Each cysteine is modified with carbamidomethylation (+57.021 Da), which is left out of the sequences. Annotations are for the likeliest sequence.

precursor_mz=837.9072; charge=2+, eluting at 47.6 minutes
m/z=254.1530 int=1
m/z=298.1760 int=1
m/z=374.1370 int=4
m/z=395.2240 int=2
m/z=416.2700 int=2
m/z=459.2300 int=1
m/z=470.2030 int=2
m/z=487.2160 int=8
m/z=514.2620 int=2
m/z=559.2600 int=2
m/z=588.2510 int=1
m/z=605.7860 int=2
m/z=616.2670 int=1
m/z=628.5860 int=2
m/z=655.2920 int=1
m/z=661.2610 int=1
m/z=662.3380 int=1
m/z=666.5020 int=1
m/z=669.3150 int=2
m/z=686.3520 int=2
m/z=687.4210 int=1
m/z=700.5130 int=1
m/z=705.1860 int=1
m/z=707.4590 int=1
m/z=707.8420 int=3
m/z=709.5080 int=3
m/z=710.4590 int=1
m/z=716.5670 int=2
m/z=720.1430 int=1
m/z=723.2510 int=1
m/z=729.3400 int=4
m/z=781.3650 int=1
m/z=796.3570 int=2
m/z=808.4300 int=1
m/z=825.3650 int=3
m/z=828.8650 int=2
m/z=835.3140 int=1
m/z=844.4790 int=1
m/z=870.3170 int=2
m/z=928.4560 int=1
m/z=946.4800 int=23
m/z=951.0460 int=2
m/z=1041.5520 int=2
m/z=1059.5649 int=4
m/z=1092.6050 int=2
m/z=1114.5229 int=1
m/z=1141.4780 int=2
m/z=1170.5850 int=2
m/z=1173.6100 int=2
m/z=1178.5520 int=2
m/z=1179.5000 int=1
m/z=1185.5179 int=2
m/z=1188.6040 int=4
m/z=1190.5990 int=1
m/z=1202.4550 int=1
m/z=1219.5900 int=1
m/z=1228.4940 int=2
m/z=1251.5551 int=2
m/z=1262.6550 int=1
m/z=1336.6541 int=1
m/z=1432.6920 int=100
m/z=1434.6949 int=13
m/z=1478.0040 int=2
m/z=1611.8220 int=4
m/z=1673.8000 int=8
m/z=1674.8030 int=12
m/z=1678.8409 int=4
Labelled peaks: 946.48 y9, 1059.56 y10 +L, 1188.60 y11 +E, 1432.69 y13 +PM[+15.9949], 781.37 y14++ +E, 487.22 b4, 616.27 b5 +E, 729.34 b6 +L, 928.46 y9-H2O, 1041.55 y10-H2O, 1170.59 y11-H2O, 707.84 y13-H2O++, 298.18 int. LPS, 374.14 int. EPM[+15.9949]
Top hit: IEPM[+15.9949]ELPSTADINTK 90%
Modifications: oxidation on M4
Intensity explained: 58%
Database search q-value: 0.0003

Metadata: Proteins were proteolysed with trypsin. The instrument used was timsTOF Pro.